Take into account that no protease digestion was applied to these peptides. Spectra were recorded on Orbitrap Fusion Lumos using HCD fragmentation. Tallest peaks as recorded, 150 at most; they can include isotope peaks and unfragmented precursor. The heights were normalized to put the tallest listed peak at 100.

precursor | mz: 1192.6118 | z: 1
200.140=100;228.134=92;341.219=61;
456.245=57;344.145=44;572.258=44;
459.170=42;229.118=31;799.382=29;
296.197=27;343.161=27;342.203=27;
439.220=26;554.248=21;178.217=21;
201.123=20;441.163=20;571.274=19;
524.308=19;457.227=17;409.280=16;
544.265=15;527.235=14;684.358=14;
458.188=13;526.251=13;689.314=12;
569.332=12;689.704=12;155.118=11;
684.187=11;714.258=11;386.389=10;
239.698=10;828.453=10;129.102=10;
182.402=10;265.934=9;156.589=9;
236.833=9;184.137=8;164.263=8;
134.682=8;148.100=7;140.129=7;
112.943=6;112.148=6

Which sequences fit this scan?
NLIDLDDLYV (very strong)

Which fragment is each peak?
a2 (200.140), b2 (228.134), b3 (341.219), int. LID (342.203), int. DLD (344.145), b4 (456.245), int. IDLD (457.227), int. DLDD (459.170), b5 (569.332), b6 (684.358), b7 (799.382)

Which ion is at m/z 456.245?
The signal at m/z 456.245 corresponds to b4, namely the first 4 residues (NLID), charge 1+.